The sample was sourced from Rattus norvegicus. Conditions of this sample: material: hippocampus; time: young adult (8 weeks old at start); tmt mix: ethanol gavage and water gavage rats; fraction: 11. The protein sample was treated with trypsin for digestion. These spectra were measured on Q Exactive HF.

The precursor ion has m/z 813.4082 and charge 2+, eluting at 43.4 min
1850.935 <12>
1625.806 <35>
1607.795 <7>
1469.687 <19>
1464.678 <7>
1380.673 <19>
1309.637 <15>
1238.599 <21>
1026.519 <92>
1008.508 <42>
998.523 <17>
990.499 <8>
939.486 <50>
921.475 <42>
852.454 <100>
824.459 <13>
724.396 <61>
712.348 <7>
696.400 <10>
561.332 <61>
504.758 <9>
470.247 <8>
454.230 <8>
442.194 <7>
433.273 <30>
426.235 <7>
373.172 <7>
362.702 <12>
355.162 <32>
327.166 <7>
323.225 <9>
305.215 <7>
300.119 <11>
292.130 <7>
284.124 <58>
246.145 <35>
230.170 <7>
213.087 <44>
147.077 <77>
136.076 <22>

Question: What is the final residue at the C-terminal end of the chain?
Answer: Q (glutamine).

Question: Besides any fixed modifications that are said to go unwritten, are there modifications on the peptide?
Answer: Yes, report a TMTpro tag on the N-terminus.

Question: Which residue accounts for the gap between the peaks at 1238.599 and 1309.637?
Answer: Gap of 71.038 observed, consistent with residue mass 71.037 for alanine (A).

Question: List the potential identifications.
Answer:
1. [TMTpro]-QQYQSSPDAAVQ (confidence 99%)

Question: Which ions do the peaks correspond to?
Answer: imm Y = 136.076; y1+ = 147.077; int. PD = 213.087; y2+ = 246.145; int. PDA = 284.124; int. QY = 292.130; int. SPD = 300.119; tag ion = 305.215; int. PDAA = 355.162; b1+ = 433.273; int. PDAAV = 454.230; b2+ = 561.332; a3+ = 696.400; b3+ = 724.396; a4+ = 824.459; b4+ = 852.454; b5-H2O+ = 921.475; b5+ = 939.486; a6+ = 998.523; b6-H2O+ = 1008.508; b6+ = 1026.519; b8+ = 1238.599; b9+ = 1309.637; b10+ = 1380.673; prec+ = 1625.806

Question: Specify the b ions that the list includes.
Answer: b1, b2, b3, b4, b5, b6, b8, b9 and b10.

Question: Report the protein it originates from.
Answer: 3-phosphoinositide-dependent protein kinase 1 (Pdpk1, O55173), residues 548 to 559.